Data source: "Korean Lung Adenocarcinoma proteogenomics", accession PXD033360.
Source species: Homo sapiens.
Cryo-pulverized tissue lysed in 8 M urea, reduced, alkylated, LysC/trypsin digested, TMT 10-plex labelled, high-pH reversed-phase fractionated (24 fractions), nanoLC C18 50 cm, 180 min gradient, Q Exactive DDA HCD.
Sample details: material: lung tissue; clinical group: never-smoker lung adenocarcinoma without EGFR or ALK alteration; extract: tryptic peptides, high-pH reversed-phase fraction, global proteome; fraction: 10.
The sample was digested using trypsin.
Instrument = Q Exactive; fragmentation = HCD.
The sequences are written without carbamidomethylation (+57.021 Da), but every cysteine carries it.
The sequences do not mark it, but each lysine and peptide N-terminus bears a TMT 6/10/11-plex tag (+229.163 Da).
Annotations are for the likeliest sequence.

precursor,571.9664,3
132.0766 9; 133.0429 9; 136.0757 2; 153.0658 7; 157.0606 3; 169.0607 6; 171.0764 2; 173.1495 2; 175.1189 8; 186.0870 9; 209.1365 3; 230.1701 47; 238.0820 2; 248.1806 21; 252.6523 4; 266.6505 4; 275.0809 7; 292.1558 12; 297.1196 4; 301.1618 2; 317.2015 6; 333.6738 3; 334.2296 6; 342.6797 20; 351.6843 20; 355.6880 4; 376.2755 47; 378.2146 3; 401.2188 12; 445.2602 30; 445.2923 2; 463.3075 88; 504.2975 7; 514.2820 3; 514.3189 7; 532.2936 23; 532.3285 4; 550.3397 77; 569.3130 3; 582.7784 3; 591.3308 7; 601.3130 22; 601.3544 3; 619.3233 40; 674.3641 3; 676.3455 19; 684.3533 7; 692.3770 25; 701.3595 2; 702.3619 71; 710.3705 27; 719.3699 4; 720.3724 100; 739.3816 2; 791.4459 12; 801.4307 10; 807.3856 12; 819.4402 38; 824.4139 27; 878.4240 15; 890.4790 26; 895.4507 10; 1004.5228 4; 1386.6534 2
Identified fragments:
- y1+ +K, 376.2755
- y2+ +S, 463.3075
- y3+ +S, 550.3397
- y4+ +C, 710.3705
- y4++, 355.6880
- y5+ +N, 824.4139
- y6+ +A, 895.4507
- b1+ +S, 317.2015
- b2+ +Q, 445.2602
- b3+ +S, 532.2936
- b4+ +S, 619.3233
- b5+ +T, 720.3724
- b6+ +V, 819.4402
- b7+ +A, 890.4790
- b8+ +N, 1004.5228
- y2-H2O+, 445.2923
- y3-H2O+, 532.3285
- y5-NH3+, 807.3856
- y6-NH3+, 878.4240
- b3-H2O+, 514.2820
- b4-H2O+, 601.3130
- b5-H2O+, 702.3619
- b6-H2O+, 801.4307
- a3+, 504.2975
- a4+, 591.3308
- a5+, 692.3770
- a6+, 791.4459
- internal AN, 186.0870
- internal NC, 275.0809
- Imm-C(cam), 133.0429
- intact tag, 230.1701
Peptide candidates: {"SQSSTVANCSSK": "confident"}
PTMs: only the fixed ones
Calculated monoisotopic mass: 1712.8769 Da
Precursor mass error: +0.3 ppm
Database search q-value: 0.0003
Measured neutral mass: 1712.877 Da
Order not fixed by the main ion series: none